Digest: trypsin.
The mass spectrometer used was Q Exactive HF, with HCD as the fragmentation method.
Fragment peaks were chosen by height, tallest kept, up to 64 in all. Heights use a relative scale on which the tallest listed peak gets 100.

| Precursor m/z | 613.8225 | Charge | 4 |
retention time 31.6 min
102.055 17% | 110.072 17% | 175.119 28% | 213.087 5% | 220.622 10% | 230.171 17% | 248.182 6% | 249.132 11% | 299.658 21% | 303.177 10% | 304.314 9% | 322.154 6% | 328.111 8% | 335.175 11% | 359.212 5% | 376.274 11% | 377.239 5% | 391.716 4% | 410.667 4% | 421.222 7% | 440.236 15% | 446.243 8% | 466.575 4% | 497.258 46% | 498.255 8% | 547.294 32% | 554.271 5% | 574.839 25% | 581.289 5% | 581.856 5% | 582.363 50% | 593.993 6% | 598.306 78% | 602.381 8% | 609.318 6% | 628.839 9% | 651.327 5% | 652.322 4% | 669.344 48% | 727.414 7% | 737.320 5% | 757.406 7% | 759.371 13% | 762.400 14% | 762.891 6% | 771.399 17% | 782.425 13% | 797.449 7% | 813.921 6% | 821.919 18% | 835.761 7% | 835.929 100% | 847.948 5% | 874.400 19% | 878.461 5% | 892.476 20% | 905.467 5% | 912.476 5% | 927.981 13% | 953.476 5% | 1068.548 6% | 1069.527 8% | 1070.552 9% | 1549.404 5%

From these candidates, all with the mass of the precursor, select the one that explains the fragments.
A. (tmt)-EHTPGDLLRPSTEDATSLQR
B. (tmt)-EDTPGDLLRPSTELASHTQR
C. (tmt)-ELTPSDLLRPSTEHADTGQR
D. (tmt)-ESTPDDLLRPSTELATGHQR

Choice D, (tmt)-ESTPDDLLRPSTELATGHQR. Matches (b and y ions) = 4 for A, 4 for B, 3 for C and 22 for D.

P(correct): 99%
What each peak is: 175.119 (y1), 303.177 (y2), 440.236 (y3), 220.622 (y3^2), 497.258 (y4), 249.132 (y4^2), 598.306 (y5), 299.658 (y5^2), 669.344 (y6), 335.175 (y6^2), 782.425 (y7), 391.716 (y7^2), 359.212 (b1), 446.243 (b2), 547.294 (b3), 759.371 (b5), 874.400 (b6), 628.839 (b9^2), 771.399 (b12^2), 835.929 (b13^2), 892.476 (b14^2), 927.981 (b15^2), 651.327 (y6-18), 652.322 (y6-17), 498.255 (y9-17^2), 762.400 (b12-18^2), 762.891 (b12-17^2), 609.318 (prec-18^4), 213.087 (internal PD), 328.111 (internal PDD), 102.055 (E immonium), 110.072 (H immonium), 230.171 (intact tag)